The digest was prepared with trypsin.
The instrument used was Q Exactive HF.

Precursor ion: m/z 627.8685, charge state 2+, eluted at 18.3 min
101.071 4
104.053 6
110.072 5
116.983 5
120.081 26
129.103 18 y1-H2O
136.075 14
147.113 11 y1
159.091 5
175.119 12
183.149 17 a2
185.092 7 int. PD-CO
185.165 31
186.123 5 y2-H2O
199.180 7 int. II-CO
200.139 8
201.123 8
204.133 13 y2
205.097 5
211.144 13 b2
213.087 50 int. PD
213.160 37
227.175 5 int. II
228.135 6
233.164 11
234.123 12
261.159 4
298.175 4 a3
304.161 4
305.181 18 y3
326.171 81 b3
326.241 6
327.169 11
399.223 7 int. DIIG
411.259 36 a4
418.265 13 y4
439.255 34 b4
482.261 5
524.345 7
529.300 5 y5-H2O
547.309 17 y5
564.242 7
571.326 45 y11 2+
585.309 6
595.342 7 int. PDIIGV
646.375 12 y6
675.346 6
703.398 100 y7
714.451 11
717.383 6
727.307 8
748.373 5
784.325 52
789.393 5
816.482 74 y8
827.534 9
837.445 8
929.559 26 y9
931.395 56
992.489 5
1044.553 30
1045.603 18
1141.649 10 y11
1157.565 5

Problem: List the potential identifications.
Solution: LPDIIGVELTGK
Reliability: firm, 99%

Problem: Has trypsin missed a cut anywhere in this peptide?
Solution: The peptide contains none.

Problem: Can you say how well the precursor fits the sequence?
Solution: A theoretical m/z of 627.8688 puts the error at -0.5 ppm.